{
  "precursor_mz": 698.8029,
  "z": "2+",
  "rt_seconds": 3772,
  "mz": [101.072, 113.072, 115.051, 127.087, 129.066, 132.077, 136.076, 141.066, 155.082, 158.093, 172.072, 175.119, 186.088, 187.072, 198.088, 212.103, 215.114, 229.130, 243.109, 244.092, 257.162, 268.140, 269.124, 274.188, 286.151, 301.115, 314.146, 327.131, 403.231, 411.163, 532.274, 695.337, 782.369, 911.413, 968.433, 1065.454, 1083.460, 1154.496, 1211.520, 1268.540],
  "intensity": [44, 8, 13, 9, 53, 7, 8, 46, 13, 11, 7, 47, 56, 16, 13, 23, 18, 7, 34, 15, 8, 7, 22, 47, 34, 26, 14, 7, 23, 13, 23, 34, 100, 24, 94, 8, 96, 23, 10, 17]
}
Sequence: GAGGADGESYEEVR (99%)
Formula: C56H85N17O25
Monoisotopic mass: 1395.5903 Da
Mass error: +0.7 ppm
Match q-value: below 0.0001
Observed mass: 1395.591 Da
Order not shown by the fragments: G1-A2
Ion assignments: a2 101.072, GG internal 115.051, b2 129.066, immonium Y 136.076, a3 158.093, y1 175.119, b3 186.088, AD internal 187.072, a4 215.114, b4 243.109, GAD internal 244.092, y2-NH3 257.162, y2 274.188, a5 286.151, GGAD internal 301.115, b5 314.146, y3 403.231, b6-H2O 411.163, y4 532.274, y5 695.337, y6 782.369, y7 911.413, y8 968.433, y9-H2O 1065.454, y9 1083.460, y10 1154.496, y11 1211.520, y12 1268.540

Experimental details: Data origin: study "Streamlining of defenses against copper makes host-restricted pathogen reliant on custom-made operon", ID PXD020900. The sample under study is from Bordetella bronchiseptica. Sample conditions: material: cells; medium: Stainer-Scholte medium. The sample was digested using trypsin. Instrument: Q Exactive.